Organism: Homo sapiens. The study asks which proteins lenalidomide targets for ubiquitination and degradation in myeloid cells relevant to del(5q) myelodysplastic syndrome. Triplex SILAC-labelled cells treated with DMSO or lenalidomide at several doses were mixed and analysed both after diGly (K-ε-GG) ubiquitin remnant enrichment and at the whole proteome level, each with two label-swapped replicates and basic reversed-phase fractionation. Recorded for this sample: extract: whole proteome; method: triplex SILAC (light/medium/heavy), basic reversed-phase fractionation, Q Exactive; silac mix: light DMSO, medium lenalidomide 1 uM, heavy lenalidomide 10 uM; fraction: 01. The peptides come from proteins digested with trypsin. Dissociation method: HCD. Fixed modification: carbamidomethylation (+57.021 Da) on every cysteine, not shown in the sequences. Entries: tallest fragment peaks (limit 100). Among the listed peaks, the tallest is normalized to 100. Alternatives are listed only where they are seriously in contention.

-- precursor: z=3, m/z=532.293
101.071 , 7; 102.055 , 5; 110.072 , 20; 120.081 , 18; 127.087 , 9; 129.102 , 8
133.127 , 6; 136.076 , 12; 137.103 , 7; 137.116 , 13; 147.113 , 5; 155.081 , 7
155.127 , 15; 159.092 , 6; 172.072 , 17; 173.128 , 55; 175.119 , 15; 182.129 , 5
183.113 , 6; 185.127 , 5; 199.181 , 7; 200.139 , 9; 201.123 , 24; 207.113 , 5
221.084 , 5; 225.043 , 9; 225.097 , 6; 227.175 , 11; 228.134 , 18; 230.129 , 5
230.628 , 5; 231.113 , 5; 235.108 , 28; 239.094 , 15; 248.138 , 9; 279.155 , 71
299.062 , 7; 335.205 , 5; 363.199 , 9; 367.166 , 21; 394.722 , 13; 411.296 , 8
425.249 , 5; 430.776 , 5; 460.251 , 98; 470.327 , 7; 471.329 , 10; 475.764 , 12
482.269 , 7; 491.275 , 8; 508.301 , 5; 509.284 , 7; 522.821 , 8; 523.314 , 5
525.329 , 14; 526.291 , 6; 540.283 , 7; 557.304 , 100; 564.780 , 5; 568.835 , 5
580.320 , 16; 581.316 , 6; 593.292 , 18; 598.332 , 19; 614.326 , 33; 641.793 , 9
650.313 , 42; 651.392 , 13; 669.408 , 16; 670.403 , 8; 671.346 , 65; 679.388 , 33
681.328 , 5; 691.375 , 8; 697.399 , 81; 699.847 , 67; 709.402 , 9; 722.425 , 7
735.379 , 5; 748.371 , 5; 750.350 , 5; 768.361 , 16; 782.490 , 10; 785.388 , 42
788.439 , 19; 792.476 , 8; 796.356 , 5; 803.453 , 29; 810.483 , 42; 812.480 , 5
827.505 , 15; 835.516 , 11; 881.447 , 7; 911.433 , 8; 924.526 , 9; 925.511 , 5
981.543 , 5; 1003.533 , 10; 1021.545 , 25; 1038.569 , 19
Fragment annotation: y1 +R = 175.119, y3 +ST = 363.199, y4 +P = 460.251, y4++ = 230.628, y5 +P = 557.304, y5++ = 279.155, y6 +G = 614.326, y7 +G = 671.346, y8 +N = 785.388, b6 = 598.332, b7 +V = 697.399, b8 +L = 810.483, b9 +N = 924.526, b10 +G = 981.543, b10++ = 491.275, b11 +G = 1038.569, y5-NH3 = 540.283, y8-NH3 = 768.361, y9-NH3 = 881.447, b5-H2O = 509.284, b6-H2O = 580.320, b7-H2O = 679.388, b8-H2O = 792.476, b10-H2O++ = 482.269, b11-NH3 = 1021.545, a1 = 102.055, a7 = 669.408, a8 = 782.490, prec-H2O+++ = 526.291, int GP-CO = 127.087, int GP = 155.081, int NG = 172.072, int AL = 185.127, int LN-CO = 200.139, int LN = 228.134
First choice: EALRGAVLNGGPPSTR
Reliability: near certain
Formula: C67H115N23O22
Matched intensity: 53%
Protein's organism: Homo sapiens
Order not shown by the fragments: E1-A6, S14-T15